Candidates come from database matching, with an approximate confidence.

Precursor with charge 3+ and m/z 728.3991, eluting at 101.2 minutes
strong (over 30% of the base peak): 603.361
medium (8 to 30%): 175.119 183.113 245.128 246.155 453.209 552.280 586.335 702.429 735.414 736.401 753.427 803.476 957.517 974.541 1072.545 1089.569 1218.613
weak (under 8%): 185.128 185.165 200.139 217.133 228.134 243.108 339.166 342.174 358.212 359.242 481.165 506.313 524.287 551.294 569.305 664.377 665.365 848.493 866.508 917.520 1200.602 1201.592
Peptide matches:
  QVQNVIALVEDGNTVPFIAR - firm
Chemical formula: C97H159N27O30
Calculated mass: 2182.1746 Da
Precursor error: +0.4 ppm
Bonds covered: 15 of 19
From protein: S1 RNA binding domain protein (BG04_2510, A0A0B6AUT3)
Position in protein: 25-44
Annotation:
603.36,y5
552.28,b5-NH3
702.43,y6
974.54,y9
245.13,int. PF
753.43,b7
736.40,b7-NH3
803.48,y7
175.12,y1
735.41,b7-H2O
957.52,y9-NH3
1089.57,y10
1072.55,y10-NH3
1218.61,y11
586.34,y5-NH3
453.21,b4-NH3
246.16,y2
848.49,b8-H2O
569.31,b5
664.38,b6-H2O
551.29,b5-H2O
339.17,b3-NH3
358.21,int. PFI
917.52,y8
665.37,b6-NH3
243.11,int. QN
1201.59,y11-NH3
185.13,int. IA
217.13,int. PF-CO
359.24,y3
200.14,a2
506.31,y4
1200.60,y11-H2O
228.13,b2
866.51,b8

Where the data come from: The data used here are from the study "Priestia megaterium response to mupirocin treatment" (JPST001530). Taxonomy: Priestia megaterium NBRC 15308 = ATCC 14581. Sample details: strain: NBRC 15308 (ATCC 14581). Peptides were produced with trypsin as the protease. These spectra were measured on Q Exactive.